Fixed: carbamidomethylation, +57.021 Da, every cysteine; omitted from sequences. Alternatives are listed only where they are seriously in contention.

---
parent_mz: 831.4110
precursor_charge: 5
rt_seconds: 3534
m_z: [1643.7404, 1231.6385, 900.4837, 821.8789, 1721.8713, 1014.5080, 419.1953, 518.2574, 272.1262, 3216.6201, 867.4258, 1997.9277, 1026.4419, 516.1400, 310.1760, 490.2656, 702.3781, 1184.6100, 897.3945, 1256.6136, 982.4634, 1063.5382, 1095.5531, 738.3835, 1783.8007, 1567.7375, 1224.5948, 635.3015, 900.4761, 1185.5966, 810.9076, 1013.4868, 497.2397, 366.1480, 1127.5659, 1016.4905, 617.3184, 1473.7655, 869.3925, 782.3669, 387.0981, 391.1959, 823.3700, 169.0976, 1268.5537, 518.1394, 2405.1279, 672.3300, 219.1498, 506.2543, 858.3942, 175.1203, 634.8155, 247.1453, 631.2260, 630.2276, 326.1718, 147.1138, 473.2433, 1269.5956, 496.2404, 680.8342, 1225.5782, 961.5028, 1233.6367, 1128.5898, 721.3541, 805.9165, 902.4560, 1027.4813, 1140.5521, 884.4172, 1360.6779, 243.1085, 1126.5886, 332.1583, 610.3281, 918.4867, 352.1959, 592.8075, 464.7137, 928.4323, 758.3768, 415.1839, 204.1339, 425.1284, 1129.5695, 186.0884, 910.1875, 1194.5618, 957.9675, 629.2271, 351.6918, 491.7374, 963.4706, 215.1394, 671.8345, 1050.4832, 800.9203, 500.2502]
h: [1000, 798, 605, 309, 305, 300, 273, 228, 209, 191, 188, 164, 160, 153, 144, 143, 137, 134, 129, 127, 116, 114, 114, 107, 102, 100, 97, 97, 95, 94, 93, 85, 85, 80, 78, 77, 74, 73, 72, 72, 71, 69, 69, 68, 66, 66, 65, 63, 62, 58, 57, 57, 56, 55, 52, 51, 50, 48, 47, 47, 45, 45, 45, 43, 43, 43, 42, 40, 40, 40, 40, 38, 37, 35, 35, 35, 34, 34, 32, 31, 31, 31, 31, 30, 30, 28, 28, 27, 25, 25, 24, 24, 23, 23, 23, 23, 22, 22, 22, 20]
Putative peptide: GDVFVPM[+15.9949]ESRPDVVLQGNQM[+15.9949]SITFLEPAYPTPGHVHR - very likely, 90%
Mods: oxidation on M7 and oxidation on M20
Molecular formula: C184H282N50O56S2
Monoisotopic mass: 4152.0197 Da
Error: -0.3 ppm
Explained intensity: 29%
Bonds covered: 13 of 36
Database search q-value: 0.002
Source protein: Laminin subunit alpha-5 (LAMA5, O15230)
Taxon: Homo sapiens
Peak labels: {"175.1203": "y1 +R", "702.3781": "y6", "351.6918": "y6(2+)", "900.4761": "y8 +PT", "1063.5382": "y9 +Y", "1231.6385": "y11 +PA", "1360.6779": "y12 +E", "680.8342": "y12(2+)", "1473.7655": "y13 +L", "810.9076": "y14(2+) +F", "1721.8713": "y15 +T", "961.5028": "y17(2+) +SI", "272.1262": "b3 +GDV", "419.1953": "b4 +F", "518.2574": "b5 +V", "671.8345": "y12-18(2+)", "672.3300": "y12-17(2+)", "500.2502": "b5-18", "391.1959": "a4", "490.2656": "a5", "332.1583": "int(PAY)"}

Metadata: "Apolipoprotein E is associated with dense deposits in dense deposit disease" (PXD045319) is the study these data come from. The origin of the sample is Homo sapiens. The study compares the glomerular proteome of two forms of C3 glomerulopathy, dense deposit disease and C3 glomerulonephritis, to explain why deposits appear dense only in dense deposit disease. Glomeruli were laser-microdissected from kidney biopsies of patient cases and controls and analysed by label-free LC-MS/MS. Experimental condition: material: laser-microdissected glomeruli (FFPE kidney biopsy); clinical group: C3 glomerulonephritis. Cleaved with trypsin.